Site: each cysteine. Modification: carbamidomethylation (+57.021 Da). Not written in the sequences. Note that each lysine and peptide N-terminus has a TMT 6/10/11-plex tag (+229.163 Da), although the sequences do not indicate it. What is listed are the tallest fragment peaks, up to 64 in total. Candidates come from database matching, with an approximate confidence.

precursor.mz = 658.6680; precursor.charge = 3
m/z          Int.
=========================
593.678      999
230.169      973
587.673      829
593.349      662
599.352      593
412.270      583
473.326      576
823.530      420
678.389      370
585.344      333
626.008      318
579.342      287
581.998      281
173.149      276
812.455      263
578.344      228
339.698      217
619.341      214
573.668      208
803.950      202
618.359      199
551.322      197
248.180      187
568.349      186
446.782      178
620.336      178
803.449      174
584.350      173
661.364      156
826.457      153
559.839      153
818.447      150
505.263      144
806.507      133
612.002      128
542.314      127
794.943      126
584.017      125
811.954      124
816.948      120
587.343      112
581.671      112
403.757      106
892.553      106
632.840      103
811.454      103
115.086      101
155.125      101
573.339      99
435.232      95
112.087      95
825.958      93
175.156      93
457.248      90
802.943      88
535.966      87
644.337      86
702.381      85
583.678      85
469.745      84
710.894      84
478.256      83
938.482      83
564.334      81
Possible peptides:
1. SGMRS(+79.97)RS(+79.97)PPRPK [fairly confident, 90%]
Molecular formula: C71[13C]8H140N24[15N]2O26P2S
Precursor mass error: -0.8 ppm
Backbone bonds with an ion: 4 of 11
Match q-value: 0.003
Protein: Splicing factor Cactin (CACTIN, Q8WUQ7)
Order not fixed by the main ion series: S1-M3, S5-S7, P8-R10, P11-K12
Assigned peaks: 112.087 -> imm(R-NH3); 230.169 -> intact tag; 403.757 -> y5-NH3²⁺; 412.270 -> y5²⁺; 446.782 -> y6-H3PO4²⁺; 473.326 -> y2; 505.263 -> b3; 626.008 -> precursor-H3PO4³⁺; 644.337 -> b4-NH3; 661.364 -> b4; 806.507 -> y5-NH3; 823.530 -> y5; 892.553 -> y6-H3PO4

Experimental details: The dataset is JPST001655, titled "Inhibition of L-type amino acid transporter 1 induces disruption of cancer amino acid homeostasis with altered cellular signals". Species of origin: Homo sapiens. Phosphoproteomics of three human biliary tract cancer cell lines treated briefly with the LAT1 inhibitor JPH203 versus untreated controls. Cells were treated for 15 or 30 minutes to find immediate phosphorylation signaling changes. Experimental condition: material: biliary tract cancer cells; strain: KKU-100; time: 15 min; extract: Fe(III)-IMAC phosphopeptide enrichment. The enzyme used for digestion was trypsin. Instrument | Q Exactive.